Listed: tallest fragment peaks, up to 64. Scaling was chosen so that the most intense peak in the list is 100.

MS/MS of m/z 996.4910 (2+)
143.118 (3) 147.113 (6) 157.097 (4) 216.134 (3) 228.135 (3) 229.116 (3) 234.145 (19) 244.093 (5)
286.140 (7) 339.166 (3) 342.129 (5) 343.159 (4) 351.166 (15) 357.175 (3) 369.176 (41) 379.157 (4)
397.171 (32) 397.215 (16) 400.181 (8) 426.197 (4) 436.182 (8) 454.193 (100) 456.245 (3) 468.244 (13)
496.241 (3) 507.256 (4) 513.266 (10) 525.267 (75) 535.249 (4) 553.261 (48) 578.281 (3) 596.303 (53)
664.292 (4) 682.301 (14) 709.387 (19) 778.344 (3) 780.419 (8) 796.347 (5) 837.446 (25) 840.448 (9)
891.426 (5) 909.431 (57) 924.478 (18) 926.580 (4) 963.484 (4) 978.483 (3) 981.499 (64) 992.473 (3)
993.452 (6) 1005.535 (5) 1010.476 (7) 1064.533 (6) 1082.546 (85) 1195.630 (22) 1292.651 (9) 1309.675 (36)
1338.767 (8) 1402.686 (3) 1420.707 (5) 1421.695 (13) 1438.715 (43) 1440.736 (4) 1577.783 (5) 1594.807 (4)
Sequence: not identified
Measured neutral mass: 1990.967 Da

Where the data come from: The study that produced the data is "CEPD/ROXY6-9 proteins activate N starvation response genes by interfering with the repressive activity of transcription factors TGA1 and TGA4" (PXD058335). This sample is of Arabidopsis thaliana origin. Conditions of this sample: strain: Col-0; material: root; treatment: biotin 150 µM, 1 h; extract: streptavidin pull-down of biotinylated proteins. Digestion was done with trypsin. Analysis was carried out on Q Exactive HF. Peaks come from MaxQuant's processed lists, in which most multiply charged fragments are given as 1+.